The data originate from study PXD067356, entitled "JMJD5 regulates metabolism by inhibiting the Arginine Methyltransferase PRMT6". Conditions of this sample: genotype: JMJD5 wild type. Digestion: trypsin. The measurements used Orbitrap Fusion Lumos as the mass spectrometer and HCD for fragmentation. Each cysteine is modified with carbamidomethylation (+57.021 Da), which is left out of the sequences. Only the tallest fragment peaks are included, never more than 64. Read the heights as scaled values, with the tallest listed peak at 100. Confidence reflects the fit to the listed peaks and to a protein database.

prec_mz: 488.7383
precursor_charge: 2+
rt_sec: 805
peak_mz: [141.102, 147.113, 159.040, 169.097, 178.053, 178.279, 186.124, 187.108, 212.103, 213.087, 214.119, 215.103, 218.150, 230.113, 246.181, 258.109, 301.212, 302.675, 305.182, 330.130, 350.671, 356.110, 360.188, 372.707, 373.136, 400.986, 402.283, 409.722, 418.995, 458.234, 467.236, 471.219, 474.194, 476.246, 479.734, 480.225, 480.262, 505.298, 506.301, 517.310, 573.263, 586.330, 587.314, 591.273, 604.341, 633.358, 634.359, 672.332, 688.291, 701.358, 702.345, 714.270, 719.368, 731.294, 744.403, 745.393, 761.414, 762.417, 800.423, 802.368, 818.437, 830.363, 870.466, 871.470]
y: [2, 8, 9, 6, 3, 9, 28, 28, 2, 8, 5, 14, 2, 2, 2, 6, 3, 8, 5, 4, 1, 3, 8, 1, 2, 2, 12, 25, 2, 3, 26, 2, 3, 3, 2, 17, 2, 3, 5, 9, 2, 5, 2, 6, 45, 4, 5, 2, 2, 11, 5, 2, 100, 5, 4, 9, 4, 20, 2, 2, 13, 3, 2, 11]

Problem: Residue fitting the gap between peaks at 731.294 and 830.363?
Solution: The spacing of 99.069 matches valine (V), whose residue mass is 99.068.

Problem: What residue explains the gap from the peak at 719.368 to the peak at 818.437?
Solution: Between the peaks lies a gap of 99.069, matching valine (V), for which the residue mass is 99.068.

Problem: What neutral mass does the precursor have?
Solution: That works out to 975.462 Da: (m/z − 1.00728) × 2.

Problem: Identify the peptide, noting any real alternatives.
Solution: [Carbamyl]-DVDSDRVK [85%]; other [15%]

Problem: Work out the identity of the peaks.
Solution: 719.368 is y6 | 604.341 is y5 | 187.108 is int VD-CO | 409.722 is y7^2+ | 480.225 is precursor-NH3^2+ | 215.103 is int VD | 818.437 is y7 | 402.283 is y3 | 701.358 is y6-H2O | 159.040 is b1 | 517.310 is y4 | 360.188 is y6^2+ | 147.113 is y1 | 302.675 is y5^2+ | 258.109 is b2 | 731.294 is b6 | 586.330 is y5-H2O | 702.345 is y6-NH3 | 830.363 is b7 | 458.234 is int SDRV | 474.194 is int DSDR | 246.181 is y2 | 479.734 is precursor-H2O^2+ | 714.270 is b6-NH3 | 230.113 is a2 | 802.368 is a7 | 373.136 is b3 | 587.314 is y5-NH3 | 800.423 is y7-H2O

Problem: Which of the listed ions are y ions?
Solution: y1, y2, y3, y4, y5, y6 and y7.

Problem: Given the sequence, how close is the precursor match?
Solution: Expected m/z 488.7383; deviation -0.1 ppm.

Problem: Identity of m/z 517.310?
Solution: The ion y4 gives the peak at m/z 517.310; it corresponds to the last 4 residues (DRVK), charge 1+.

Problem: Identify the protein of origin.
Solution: G-protein coupled receptor-associated sorting protein 2 (GPRASP2, Q96D09, Homo sapiens), residues 369 to 376.